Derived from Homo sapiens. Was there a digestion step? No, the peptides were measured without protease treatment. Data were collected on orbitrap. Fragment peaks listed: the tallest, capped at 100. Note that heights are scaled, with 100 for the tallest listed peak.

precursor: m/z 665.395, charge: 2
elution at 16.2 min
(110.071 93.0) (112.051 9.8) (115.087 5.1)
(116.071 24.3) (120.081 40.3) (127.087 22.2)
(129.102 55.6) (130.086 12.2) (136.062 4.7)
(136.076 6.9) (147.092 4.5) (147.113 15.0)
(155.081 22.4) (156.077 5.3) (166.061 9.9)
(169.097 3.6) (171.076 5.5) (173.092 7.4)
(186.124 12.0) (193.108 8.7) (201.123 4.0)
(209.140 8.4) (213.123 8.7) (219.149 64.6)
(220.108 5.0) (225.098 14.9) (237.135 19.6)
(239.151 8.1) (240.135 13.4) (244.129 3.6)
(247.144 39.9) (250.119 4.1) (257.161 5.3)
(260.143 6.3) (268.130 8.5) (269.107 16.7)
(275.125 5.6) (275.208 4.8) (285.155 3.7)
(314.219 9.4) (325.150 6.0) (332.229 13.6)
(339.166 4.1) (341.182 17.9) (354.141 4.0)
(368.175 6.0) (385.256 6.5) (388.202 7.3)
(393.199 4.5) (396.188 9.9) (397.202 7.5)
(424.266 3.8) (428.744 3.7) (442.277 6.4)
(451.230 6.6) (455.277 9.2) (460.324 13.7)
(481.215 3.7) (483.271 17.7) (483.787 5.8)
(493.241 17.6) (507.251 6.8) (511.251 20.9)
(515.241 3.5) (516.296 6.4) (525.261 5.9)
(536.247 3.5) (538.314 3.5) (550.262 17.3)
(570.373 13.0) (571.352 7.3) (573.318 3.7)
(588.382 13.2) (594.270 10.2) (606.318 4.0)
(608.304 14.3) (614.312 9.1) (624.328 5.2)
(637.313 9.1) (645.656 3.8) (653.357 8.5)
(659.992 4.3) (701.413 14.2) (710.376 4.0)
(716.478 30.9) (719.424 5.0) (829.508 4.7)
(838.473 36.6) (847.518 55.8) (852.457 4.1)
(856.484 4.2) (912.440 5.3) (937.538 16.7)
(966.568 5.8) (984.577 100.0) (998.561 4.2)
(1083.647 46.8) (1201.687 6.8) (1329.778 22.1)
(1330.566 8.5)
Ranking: {"FVVHMKQKGKK": "very strong"}
Molecular formula: C61H104N18O13S
Monoisotopic mass: 1328.7751 Da
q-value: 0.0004
From protein: Protein S100-A10 (S100A10, P60903)
Protein positions: 87-97
Observed mass: 1328.775 Da
Fragment annotation: 147.113 = y1; 275.208 = y2; 332.229 = y3; 460.324 = y4; 588.382 = y5; 716.478 = y6; 847.518 = y7; 424.266 = y7(2+); 984.577 = y8; 1083.647 = y9; 247.144 = b2; 483.271 = b4; 614.312 = b5; 998.561 = b8; 129.102 = y1-18; 130.086 = y1-17; 314.219 = y3-18; 571.352 = y5-17; 852.457 = b7-18; 219.149 = a2; 455.277 = a4; 1329.778 = parent; 186.124 = internal KG; 209.140 = internal VH-28; 237.135 = internal VH; 257.161 = internal KQ; 260.143 = internal MK; 269.107 = internal HM; 368.175 = internal VHM; 385.256 = internal KQK; 388.202 = internal MKQ; 397.202 = internal HMK; 442.277 = internal KQKG; 516.296 = internal MKQK; 525.261 = internal HMKQ; 110.071 = imm(H); 120.081 = imm(F)